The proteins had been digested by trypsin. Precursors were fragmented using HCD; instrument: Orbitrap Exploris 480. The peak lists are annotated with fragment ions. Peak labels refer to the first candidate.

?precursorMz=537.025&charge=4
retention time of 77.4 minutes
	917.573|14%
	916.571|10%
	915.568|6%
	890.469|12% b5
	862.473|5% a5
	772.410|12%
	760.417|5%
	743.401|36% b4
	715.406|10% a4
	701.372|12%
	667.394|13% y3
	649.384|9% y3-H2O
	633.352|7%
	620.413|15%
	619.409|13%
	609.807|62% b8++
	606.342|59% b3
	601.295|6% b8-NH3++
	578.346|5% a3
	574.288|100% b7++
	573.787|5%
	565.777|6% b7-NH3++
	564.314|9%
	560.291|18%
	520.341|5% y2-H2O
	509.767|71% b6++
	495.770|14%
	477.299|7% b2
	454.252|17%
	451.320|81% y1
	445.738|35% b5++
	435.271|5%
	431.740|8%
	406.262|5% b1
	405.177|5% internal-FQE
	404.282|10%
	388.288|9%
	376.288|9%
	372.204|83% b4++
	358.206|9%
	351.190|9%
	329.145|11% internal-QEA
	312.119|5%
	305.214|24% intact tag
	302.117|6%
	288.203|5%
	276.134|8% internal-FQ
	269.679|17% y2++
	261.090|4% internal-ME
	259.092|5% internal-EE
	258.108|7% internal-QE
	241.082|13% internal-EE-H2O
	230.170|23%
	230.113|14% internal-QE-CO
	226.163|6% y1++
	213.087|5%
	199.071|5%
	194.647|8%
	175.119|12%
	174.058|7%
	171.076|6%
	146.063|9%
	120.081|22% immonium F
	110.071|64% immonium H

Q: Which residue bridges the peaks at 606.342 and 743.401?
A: A residue mass of 137.059, that of histidine (H), matches the observed gap of 137.059.

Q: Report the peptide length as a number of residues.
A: Residues: 13.

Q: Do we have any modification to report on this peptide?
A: Yes, the peptide has a TMTpro tag on the N-terminus and a TMTpro tag on K13.

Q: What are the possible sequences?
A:
1. [+304.2071]-TAEHFQEAMEESK[+304.2071] | near certain, 99%

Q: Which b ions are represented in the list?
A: b1, b2, b3, b4, b5, b6, b7 and b8.

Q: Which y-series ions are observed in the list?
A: y1, y2 and y3.